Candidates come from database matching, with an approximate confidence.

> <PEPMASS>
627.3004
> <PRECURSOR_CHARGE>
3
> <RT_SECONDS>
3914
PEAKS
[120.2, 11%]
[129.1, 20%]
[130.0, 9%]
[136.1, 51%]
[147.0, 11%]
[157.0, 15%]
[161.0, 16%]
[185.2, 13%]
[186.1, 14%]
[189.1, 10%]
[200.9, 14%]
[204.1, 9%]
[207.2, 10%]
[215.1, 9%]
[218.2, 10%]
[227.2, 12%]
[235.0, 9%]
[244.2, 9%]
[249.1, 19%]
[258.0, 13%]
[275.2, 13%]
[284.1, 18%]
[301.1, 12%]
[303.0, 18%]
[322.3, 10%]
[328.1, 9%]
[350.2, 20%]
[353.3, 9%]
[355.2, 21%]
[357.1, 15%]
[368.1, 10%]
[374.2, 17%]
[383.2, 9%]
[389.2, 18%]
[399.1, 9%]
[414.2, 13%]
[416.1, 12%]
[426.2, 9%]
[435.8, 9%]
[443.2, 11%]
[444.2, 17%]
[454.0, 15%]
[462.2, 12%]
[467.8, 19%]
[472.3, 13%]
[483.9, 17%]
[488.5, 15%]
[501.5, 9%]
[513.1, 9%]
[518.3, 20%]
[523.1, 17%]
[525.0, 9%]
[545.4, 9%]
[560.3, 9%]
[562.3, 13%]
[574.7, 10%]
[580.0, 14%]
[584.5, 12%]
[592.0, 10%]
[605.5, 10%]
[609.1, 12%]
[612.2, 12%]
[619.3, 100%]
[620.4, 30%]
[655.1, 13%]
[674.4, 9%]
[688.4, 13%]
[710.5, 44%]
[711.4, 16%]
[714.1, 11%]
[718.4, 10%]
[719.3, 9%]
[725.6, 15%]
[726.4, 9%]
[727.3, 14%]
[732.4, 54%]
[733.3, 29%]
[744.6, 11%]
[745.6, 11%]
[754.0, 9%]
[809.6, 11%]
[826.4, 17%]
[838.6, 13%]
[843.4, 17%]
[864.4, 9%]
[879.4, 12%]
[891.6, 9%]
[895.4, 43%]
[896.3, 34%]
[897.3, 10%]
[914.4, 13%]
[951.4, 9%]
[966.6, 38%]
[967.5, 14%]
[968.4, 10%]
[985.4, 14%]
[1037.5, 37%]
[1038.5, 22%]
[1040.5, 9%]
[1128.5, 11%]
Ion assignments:
204.1 → y2 +GK
275.2 → y3 +A
389.2 → y4 +N
518.3 → y5 +E
619.3 → y6 +T
732.4 → y7 +L
895.4 → y8 +Y
966.6 → y9 +A
483.9 → y9(2+)
1037.5 → y10 +A
710.5 → y14(2+)
754.0 → y15(2+) +S
189.1 → b2 +GM
374.2 → b4 +NA
843.4 → b9
914.4 → b10 +A
985.4 → b11 +A
129.1 → y1-H2O
357.1 → b4-NH3
443.2 → b5-H2O
727.3 → b8-NH3
136.1 → immonium Y
620.4 → y6+i
733.3 → y7+i
967.5 → y9+i
1038.5 → y10+i
Hits:
  GMNASPEGVAAYLTENAGK - 99%
Theoretical neutral mass: 1878.8782 Da
Precursor error: +0.6 ppm
Share of listed intensity explained: 43%
Bond coverage: 12 of 18
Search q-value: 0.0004
Observed mass: 1878.879 Da
Order taken from the database: G1-M2, N3-A4, P6-V9, G18-K19

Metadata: The proteins underwent trypsin digestion. Instrument: Orbitrap Fusion (fragmentation by HCD). Fragment tolerance: 0.5 m/z.